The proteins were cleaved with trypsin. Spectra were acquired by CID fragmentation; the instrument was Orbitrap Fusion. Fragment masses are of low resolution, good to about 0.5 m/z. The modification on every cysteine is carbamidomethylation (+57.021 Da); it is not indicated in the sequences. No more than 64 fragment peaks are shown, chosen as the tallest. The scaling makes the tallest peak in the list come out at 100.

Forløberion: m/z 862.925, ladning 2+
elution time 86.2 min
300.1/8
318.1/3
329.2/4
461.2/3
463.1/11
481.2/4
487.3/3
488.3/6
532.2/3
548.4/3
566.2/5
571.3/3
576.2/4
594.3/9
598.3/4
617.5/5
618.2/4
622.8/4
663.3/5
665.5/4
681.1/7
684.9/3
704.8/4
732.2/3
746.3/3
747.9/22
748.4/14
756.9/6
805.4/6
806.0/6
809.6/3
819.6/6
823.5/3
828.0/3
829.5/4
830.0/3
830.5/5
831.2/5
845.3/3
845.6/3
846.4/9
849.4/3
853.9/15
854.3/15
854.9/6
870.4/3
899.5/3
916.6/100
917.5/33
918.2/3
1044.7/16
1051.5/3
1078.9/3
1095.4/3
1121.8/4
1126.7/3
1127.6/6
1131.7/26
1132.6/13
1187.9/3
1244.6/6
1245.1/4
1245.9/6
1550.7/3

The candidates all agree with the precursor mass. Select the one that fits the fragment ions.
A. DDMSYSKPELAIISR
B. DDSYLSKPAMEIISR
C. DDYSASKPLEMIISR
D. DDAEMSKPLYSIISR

The answer is DDSYLSKPAMEIISR, option B. Matched ions (b and y): 6 for A, 20 for B, 9 for C and 6 for D.

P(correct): 0.99
Matched peaks:
ion	m/z
y8	916.6
y8 isotope	917.5
y10	1131.7
y13^2+	747.9
y9	1044.7
precursor-18^2+	853.9
y6	748.4
y10 isotope	1132.6
b4-18	463.1
b5	594.3
b3-18	300.1
b6	681.1
y4	488.3
y14^2+	805.4
y11	1244.6
y7	819.6
b6-18	663.3
y5	617.5
b4	481.2
b5-18	576.2
b7	809.6
b3	318.1
y8-17	899.5
b14	1550.7